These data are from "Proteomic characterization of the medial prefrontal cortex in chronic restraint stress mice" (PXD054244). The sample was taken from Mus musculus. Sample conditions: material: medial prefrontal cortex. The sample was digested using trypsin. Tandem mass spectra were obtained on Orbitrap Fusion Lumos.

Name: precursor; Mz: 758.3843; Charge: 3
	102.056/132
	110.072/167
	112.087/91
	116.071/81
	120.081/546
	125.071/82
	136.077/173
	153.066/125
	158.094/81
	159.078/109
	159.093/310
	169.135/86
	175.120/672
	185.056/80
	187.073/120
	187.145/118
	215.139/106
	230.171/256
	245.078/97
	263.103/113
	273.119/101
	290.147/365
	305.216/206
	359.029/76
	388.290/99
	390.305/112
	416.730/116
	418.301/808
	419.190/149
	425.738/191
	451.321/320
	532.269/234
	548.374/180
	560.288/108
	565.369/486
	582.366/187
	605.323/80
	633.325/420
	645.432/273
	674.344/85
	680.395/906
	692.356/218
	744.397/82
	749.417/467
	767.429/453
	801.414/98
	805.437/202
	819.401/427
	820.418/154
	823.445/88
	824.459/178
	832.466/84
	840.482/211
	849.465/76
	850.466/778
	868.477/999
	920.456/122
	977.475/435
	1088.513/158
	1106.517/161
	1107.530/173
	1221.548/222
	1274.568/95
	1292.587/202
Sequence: [TMTpro]-LFDSTIADEGTWTLEDR
Certainty: almost certain
Runners-up: -
Mods: a TMTpro tag on the N-terminus
Monoisotopic mass: 2272.1184 Da
Precursor error: +5.6 ppm
Explained intensity: 73%
Source protein: NudC domain-containing protein 2 (Nudcd2, Q9CQ48)
Organism: Mus musculus
Order taken from the database: none
Matched peaks: 102.06 [imm. E]; 112.09 [imm. R-NH3]; 120.08 [imm. F]; 158.09 [y1-NH3]; 159.08 [int GT]; 159.09 [imm. W]; 175.12 [y1]; 187.07 [int AD]; 187.15 [int TI-CO]; 215.14 [int TI]; 245.08 [int DE]; 263.10 [int FD]; 273.12 [y2-NH3]; 290.15 [y2]; 305.22 [tag ion]; 390.31 [a1]; 418.30 [b1]; 419.19 [y3]; 532.27 [y4]; 565.37 [b2]; 633.33 [y5]; 680.40 [b3]; 749.42 [b4-H2O]; 767.43 [b4]; 819.40 [y6]; 840.48 [a5]; 850.47 [b5-H2O]; 868.48 [b5]; 920.46 [y7]; 977.48 [y8]; 1088.51 [y9-H2O]; 1106.52 [y9]; 1221.55 [y10]; 1274.57 [y11-H2O]; 1292.59 [y11]